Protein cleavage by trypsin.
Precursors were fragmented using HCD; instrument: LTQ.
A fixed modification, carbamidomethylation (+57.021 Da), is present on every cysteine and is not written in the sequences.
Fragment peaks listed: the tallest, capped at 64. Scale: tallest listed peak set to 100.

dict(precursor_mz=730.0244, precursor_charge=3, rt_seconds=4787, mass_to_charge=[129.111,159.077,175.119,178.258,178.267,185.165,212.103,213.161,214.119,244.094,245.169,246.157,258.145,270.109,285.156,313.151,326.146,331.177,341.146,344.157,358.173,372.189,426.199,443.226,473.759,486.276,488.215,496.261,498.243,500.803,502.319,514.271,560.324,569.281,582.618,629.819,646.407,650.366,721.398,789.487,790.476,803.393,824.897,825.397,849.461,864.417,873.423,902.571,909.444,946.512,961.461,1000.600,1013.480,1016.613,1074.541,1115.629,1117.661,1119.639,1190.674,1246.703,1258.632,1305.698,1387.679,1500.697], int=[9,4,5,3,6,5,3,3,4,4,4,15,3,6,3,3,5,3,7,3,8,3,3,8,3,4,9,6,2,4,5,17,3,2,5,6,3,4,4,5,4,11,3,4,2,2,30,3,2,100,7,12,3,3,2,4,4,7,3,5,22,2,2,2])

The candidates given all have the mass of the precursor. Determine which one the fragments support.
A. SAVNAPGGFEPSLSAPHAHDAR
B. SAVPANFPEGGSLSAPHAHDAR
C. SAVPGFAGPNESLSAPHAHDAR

A, sequence SAVNAPGGFEPSLSAPHAHDAR. b and y ions matched: 16 for A, 10 for B and 9 for C.

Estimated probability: 99%
Labelled peaks:
  175.12 y1
  246.16 y2
  498.24 y4
  569.28 y5
  803.39 y7
  961.46 y9
  1074.54 y10
  1258.63 y12
  629.82 y12++
  1387.68 y13
  824.90 y16++
  873.42 y17++
  159.08 b2
  258.15 b3
  372.19 b4
  443.23 b5
  344.16 y3-NH3
  864.42 y17-H2O++
  426.20 b5-NH3
  212.10 internal PGG
  285.16 internal AVN
  488.22 internal PGGFE
  825.40 y16++ isotope